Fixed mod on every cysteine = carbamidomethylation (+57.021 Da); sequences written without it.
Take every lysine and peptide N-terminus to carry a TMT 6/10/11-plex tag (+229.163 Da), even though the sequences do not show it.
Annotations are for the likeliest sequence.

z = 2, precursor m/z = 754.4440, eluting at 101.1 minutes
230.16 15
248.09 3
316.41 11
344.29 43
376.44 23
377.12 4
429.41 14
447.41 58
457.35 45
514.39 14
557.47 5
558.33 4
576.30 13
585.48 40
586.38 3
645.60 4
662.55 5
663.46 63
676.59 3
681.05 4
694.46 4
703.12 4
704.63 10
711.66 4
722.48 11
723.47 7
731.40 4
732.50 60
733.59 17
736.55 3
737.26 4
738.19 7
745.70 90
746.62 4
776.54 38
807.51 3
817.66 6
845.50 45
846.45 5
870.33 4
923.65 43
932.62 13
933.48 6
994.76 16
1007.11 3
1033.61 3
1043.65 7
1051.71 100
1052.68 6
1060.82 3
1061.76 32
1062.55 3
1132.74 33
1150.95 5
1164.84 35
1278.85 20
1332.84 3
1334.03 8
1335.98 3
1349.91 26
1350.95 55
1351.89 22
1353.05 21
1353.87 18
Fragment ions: [(376.44, "y1 +K"), (447.41, "y2 +A"), (576.30, "y3 +E"), (663.46, "y4 +S"), (776.54, "y5 +I"), (923.65, "y6 +F"), (994.76, "y7 +A"), (1051.71, "y8 +G"), (1164.84, "y9 +I"), (344.29, "b1 +N"), (457.35, "b2 +I"), (514.39, "b3 +G"), (585.48, "b4 +A"), (732.50, "b5 +F"), (845.50, "b6 +I"), (932.62, "b7 +S"), (1061.76, "b8 +E"), (1132.74, "b9 +A"), (645.60, "y4-18"), (1043.65, "b8-18"), (316.41, "a1"), (557.47, "a4"), (704.63, "a5"), (817.66, "a6"), (429.41, "a2 or y2-18"), (745.70, "parent-18^2+"), (586.38, "b4 isotope"), (733.59, "b5 isotope"), (846.45, "b6 isotope"), (933.48, "b7 isotope"), (1052.68, "y8 isotope")]
Match: NIGAFISEAK, 99%
Error: -5.1 ppm | Share of listed intensity explained: 76% | Bond coverage: 9 of 9 | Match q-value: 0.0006 | Species: Mus musculus | Neutral mass: 1506.873 Da

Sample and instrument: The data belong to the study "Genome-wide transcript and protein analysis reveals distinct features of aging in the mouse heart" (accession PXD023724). Sample from Mus musculus. Conditions of this sample: strain: Diversity Outbred; material: heart; mixed in run: 10 mice of ages 6, 12 and 18 months, both sexes. Proteins were subjected to digestion with trypsin. Spectra from Orbitrap Fusion, fragmentation method CID. Expect fragment mass errors of up to 0.5 m/z.